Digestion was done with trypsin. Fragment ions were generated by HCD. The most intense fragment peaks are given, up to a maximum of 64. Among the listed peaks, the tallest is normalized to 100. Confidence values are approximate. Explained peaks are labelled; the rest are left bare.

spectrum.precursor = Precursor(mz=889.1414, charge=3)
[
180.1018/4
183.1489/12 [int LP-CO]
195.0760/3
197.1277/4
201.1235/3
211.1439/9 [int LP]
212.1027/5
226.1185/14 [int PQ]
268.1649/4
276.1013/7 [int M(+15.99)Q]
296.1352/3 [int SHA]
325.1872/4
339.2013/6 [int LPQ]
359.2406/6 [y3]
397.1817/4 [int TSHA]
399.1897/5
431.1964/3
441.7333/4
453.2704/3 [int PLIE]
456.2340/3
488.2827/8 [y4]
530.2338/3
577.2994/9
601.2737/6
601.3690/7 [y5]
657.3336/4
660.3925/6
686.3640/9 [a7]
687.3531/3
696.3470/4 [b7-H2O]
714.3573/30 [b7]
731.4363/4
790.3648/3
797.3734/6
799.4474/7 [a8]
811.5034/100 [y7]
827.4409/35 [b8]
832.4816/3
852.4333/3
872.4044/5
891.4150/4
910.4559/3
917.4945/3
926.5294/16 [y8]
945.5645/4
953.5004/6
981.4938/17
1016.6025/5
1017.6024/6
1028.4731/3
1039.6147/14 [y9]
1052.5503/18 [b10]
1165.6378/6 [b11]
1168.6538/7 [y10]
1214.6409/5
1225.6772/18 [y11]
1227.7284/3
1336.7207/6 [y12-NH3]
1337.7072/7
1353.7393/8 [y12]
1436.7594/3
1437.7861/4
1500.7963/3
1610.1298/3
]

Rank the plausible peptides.
IGFTSHALPQIM(+15.99)QGELDPLIEALR
Confidence: very strong, 99%
Probably co-isolated: YLTDLDFIEIQTPILTSSSPEGAR (3+), giving y8 790.36, y9 891.42, b8 981.49, y12 1214.64